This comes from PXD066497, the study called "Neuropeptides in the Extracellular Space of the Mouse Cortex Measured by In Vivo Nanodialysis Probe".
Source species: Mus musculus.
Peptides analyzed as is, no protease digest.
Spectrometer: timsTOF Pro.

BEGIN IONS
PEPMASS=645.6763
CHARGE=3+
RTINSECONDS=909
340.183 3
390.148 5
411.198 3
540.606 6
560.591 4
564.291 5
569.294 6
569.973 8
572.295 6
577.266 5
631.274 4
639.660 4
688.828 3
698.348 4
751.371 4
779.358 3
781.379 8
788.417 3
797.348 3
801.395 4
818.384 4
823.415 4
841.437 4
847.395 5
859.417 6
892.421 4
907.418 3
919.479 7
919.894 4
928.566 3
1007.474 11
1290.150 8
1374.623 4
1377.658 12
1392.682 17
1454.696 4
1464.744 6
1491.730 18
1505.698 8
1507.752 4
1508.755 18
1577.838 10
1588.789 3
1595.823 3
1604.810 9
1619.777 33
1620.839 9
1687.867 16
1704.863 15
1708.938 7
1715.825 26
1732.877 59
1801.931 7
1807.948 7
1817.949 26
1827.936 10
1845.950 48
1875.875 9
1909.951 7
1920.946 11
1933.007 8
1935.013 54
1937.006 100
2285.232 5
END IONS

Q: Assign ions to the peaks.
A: 340.183 (b3+) | 639.660 (precursor-H2O+++) | 751.371 (a7+) | 779.358 (b7+) | 801.395 (b14-H2O++) | 919.479 (y16++) | 1007.474 (b9+) | 1392.682 (b12+) | 1464.744 (y13-NH3+) | 1491.730 (b13+) | 1577.838 (y14-H2O+) | 1595.823 (y14+) | 1619.777 (b14+) | 1708.938 (y15+) | 1715.825 (b15-NH3+) | 1732.877 (b15+) | 1817.949 (a16+) | 1827.936 (b16-H2O+) | 1845.950 (b16+)

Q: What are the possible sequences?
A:
- PEINTSHLDEKQVQLLA (0.99)